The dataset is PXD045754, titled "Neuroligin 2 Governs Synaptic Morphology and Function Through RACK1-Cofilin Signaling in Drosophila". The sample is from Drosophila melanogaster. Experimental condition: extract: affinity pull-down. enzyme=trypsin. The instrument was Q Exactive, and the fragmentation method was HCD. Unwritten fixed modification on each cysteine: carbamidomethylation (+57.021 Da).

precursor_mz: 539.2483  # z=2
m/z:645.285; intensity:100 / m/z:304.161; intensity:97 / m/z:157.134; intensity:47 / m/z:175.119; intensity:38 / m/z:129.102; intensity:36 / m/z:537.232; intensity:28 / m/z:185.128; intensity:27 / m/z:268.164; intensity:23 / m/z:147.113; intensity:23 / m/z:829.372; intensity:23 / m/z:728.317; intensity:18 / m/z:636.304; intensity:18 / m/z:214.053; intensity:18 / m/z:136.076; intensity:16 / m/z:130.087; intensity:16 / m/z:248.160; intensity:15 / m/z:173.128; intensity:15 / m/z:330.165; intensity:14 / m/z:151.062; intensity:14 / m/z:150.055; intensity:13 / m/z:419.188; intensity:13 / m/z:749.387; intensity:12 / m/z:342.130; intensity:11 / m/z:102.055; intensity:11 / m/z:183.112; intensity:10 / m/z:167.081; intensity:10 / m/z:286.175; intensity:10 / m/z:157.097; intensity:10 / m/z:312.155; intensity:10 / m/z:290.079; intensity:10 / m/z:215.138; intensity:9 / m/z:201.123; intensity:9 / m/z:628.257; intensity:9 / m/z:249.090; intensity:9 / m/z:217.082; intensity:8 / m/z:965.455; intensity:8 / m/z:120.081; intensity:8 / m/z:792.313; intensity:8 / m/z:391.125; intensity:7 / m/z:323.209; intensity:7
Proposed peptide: ALTM(+15.99)PEDER, confident, 99%
Mods: oxidation on M4; Chemical formula: C43H72N12O18S; Theoretical neutral mass: 1076.4808 Da; Bond coverage: 6 of 8; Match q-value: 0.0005; Source protein: BcDNA.GH08860 (Tps1, Q9Y119); Residues: 461-469; Taxon: Drosophila melanogaster; Measured neutral mass: 1076.482 Da; Residues whose order the peaks leave open: A1-L2, P5-E6
Annotation:
m/z:645.285; intensity:100; annotation:y5 / m/z:304.161; intensity:97; annotation:y2 / m/z:157.134; intensity:47; annotation:a2 / m/z:175.119; intensity:38; annotation:y1 / m/z:129.102; intensity:36; annotation:none / m/z:537.232; intensity:28; annotation:none / m/z:185.128; intensity:27; annotation:b2 / m/z:268.164; intensity:23; annotation:b3-H2O / m/z:147.113; intensity:23; annotation:none / m/z:829.372; intensity:23; annotation:y7-CH4SO / m/z:728.317; intensity:18; annotation:y6-CH4SO / m/z:636.304; intensity:18; annotation:none / m/z:214.053; intensity:18; annotation:none / m/z:136.076; intensity:16; annotation:none / m/z:130.087; intensity:16; annotation:none / m/z:248.160; intensity:15; annotation:none / m/z:173.128; intensity:15; annotation:none / m/z:330.165; intensity:14; annotation:none / m/z:151.062; intensity:14; annotation:none / m/z:150.055; intensity:13; annotation:none / m/z:419.188; intensity:13; annotation:y3 / m/z:749.387; intensity:12; annotation:none / m/z:342.130; intensity:11; annotation:int. PED / m/z:102.055; intensity:11; annotation:imm. E / m/z:183.112; intensity:10; annotation:none / m/z:167.081; intensity:10; annotation:none / m/z:286.175; intensity:10; annotation:b3 / m/z:157.097; intensity:10; annotation:none / m/z:312.155; intensity:10; annotation:none / m/z:290.079; intensity:10; annotation:none / m/z:215.138; intensity:9; annotation:int. LT / m/z:201.123; intensity:9; annotation:none / m/z:628.257; intensity:9; annotation:y5-NH3 / m/z:249.090; intensity:9; annotation:int. TM(+15.99) / m/z:217.082; intensity:8; annotation:none / m/z:965.455; intensity:8; annotation:none / m/z:120.081; intensity:8; annotation:none / m/z:792.313; intensity:8; annotation:y6 / m/z:391.125; intensity:7; annotation:none / m/z:323.209; intensity:7; annotation:none